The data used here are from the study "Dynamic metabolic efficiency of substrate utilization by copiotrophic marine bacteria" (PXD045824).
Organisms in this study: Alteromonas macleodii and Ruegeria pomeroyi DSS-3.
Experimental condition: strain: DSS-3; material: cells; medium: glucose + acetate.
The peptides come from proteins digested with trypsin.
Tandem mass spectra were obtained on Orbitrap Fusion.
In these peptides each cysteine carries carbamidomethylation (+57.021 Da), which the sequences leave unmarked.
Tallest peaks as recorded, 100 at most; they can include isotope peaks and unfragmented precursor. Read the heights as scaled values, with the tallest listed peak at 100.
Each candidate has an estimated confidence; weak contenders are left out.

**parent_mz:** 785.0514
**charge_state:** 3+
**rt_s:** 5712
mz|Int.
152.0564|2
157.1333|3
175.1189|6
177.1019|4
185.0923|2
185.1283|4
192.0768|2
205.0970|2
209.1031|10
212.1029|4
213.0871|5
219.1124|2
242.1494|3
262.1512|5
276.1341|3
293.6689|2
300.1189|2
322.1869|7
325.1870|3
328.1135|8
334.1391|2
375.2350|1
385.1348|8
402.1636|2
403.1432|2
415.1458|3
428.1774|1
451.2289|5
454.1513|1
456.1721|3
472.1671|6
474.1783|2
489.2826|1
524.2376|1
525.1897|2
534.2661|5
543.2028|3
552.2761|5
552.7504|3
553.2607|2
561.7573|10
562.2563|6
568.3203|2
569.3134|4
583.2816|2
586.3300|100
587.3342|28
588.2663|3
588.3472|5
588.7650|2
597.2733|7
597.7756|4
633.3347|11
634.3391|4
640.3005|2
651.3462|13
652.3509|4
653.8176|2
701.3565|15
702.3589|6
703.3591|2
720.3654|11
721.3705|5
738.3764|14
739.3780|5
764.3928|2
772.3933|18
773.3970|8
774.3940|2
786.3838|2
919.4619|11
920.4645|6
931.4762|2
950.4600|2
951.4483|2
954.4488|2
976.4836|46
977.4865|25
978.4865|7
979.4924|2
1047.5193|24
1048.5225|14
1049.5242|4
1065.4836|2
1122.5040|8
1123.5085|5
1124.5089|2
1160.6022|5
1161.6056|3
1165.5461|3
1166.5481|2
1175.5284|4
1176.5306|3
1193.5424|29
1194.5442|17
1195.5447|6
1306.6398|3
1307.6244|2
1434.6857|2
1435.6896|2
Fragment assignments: AL-28 internal (157.1333), y1 (175.1189), GF-28 internal (177.1019), SP internal (185.0923), AL internal (185.1283), GF internal (205.0970), b2 (209.1031), PN internal (212.1029), PD internal (213.0871), FA internal (219.1124), GAL internal (242.1494), y2 (262.1512), AGF internal (276.1341), y5^2+ (293.6689), SPD internal (300.1189), b3 (322.1869), PNL internal (325.1870), PDD internal (328.1135), FAD internal (334.1391), y3 (375.2350), PDDG internal (385.1348), SPDD internal (415.1458), b4 (451.2289), PDDGA internal (456.1721), y4 (489.2826), b10-18^2+ (524.2376), b5-18 (534.2661), b5 (552.2761), b11-18^2+ (552.7504), b11^2+ (561.7573), b11^2+ iso1 (562.2563), y5-18 (568.3203), y5 (586.3300), y5 iso1 (587.3342), b12-18^2+ (588.2663), b12-18^2+ iso1 (588.7650), b12^2+ (597.2733), b12^2+ iso1 (597.7756), b6-18 (633.3347), b6-18 iso1 (634.3391), b6 (651.3462), b6 iso1 (652.3509), b13^2+ (653.8176), y6 (701.3565), y6 iso1 (702.3589), y6 iso2 (703.3591), b7-18 (720.3654), b7-18 iso1 (721.3705), b7 (738.3764), b7 iso1 (739.3780), y7 (772.3933), y7 iso1 (773.3970), y7 iso2 (774.3940), y8 (919.4619), y8 iso1 (920.4645), b9 (950.4600), y9 (976.4836), y9 iso1 (977.4865), y9 iso2 (978.4865), y9 iso3 (979.4924), y10 (1047.5193), y10 iso1 (1048.5225), y10 iso2 (1049.5242), b10 (1065.4836), b11 (1122.5040), b11 iso1 (1123.5085), b11 iso2 (1124.5089), y11 (1160.6022), y11 iso1 (1161.6056), a12 (1165.5461), a12 iso1 (1166.5481), b12-18 (1175.5284), b12-18 iso1 (1176.5306), b12 (1193.5424), b12 iso1 (1194.5442), b12 iso2 (1195.5447), b15 (1434.6857), b15 iso1 (1435.6896)
Rank 1: AHLETVSPDDGALAGFADPNLSR
Match probability: 99%
Formula: C101H157N29O36 | Precursor error: -0.9 ppm | Cleavages seen: 20 of 22 | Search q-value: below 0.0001 | Precursor neutral mass: 2352.132 Da | Stretches of unproven order: A1-H2, P8-D9